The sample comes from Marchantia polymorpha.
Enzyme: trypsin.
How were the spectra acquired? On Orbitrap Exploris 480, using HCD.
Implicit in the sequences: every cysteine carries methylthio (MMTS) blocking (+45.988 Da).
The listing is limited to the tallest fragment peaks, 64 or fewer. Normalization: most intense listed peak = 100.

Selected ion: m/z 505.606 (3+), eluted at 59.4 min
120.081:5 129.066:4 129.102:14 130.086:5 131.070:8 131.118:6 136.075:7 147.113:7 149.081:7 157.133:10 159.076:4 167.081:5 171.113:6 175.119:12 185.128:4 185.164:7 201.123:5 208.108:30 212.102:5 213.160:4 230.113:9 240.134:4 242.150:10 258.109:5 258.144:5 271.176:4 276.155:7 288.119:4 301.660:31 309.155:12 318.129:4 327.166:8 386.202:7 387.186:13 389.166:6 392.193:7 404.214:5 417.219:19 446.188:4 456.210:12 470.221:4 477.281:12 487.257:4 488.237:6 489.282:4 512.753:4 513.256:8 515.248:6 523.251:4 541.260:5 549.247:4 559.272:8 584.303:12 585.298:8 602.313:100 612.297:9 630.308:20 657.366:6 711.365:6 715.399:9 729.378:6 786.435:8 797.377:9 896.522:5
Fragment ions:
* 129.102 = y1-H2O
* 130.086 = y1-NH3
* 147.113 = y1
* 157.133 = internal-AI-CO
* 171.113 = internal-AV
* 185.128 = internal-AI
* 212.102 = internal-QT-H2O
* 230.113 = internal-QT
* 242.150 = b2
* 258.109 = internal-QE
* 258.144 = y2-H2O
* 276.155 = y2
* 288.119 = internal-TDA
* 301.660 = y5^2
* 309.155 = internal-PTQ-H2O
* 318.129 = internal-TTD
* 327.166 = internal-PTQ
* 386.202 = y3-H2O
* 387.186 = y3-NH3
* 389.166 = internal-TTDA
* 404.214 = y3
* 446.188 = internal-QTTD
* 456.210 = internal-PTQE
* 488.237 = y4-NH3
* 541.260 = b5-H2O
* 559.272 = b5
* 584.303 = y5-H2O
* 602.313 = y5
* 612.297 = b6-H2O
* 630.308 = b6
* 711.365 = b7-H2O
* 715.399 = y6
* 729.378 = b7
* 786.435 = y7
Call: LQTTDAVAIPTQEK
Confidence: 0.99
Alternatives: nothing close
PTMs: none
Source protein: C2H2-type domain-containing protein (AXG93_2294s1380, A0A176WEI8)
Residues: 666-679
Taxon: Marchantia polymorpha
Neutral mass: 1513.796 Da